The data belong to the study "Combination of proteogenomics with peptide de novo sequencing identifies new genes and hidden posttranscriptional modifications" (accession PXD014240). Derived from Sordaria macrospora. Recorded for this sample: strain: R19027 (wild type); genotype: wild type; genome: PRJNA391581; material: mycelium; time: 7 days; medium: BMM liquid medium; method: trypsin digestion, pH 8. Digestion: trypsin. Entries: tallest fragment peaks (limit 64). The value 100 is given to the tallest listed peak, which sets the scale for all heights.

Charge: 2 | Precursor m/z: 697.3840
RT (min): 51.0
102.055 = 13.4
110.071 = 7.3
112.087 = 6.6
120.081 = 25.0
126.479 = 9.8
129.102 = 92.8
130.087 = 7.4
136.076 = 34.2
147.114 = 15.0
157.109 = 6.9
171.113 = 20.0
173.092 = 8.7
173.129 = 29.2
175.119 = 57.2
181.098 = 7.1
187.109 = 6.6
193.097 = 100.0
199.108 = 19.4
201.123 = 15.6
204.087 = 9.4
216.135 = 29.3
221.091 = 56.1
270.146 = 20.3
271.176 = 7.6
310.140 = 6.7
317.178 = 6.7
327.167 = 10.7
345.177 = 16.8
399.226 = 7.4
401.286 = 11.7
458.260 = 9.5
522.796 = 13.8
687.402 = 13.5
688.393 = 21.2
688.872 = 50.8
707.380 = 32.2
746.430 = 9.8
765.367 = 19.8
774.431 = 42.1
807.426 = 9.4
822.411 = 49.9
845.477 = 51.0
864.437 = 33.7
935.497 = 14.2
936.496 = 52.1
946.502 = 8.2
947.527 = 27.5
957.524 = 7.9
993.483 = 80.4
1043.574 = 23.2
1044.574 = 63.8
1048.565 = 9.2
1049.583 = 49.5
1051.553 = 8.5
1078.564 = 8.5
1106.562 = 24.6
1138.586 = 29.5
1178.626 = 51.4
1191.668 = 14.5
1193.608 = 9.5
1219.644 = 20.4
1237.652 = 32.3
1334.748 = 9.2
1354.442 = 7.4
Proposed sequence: RVSGMYLGEILR, almost certain, 99%
Modifications: none
Chemical formula: C61H104N18O17S
Calculated monoisotopic mass: 1392.7548 Da
Mass error: -0.9 ppm
Intensity explained: 31%
Species: Sordaria macrospora
Neutral mass: 1392.753 Da
Ions assigned:
| m/z | ion |
|---|---|
| 102.06 | immonium E |
| 112.09 | immonium R-NH3 |
| 136.08 | immonium Y |
| 157.11 | y1-H2O |
| 175.12 | y1 |
| 271.18 | y2-NH3 |
| 401.29 | y3 |
| 688.87 | precursor-NH3^2+ |
| 807.43 | b7 |
| 845.48 | y7-H2O |
| 864.44 | b8 |
| 993.48 | b9 |
| 1051.55 | y9 |
| 1078.56 | a10 |
| 1106.56 | b10 |
| 1138.59 | y10 |
| 1219.64 | b11 |
| 1237.65 | y11 |
Another precursor seems to contribute: SKELIDSLANFR, charge 2, m/z 696.88; its peaks: b2 216.14, b3 345.18, b4 458.26, y6 707.38, y7 822.41, y8 935.50, b9 957.52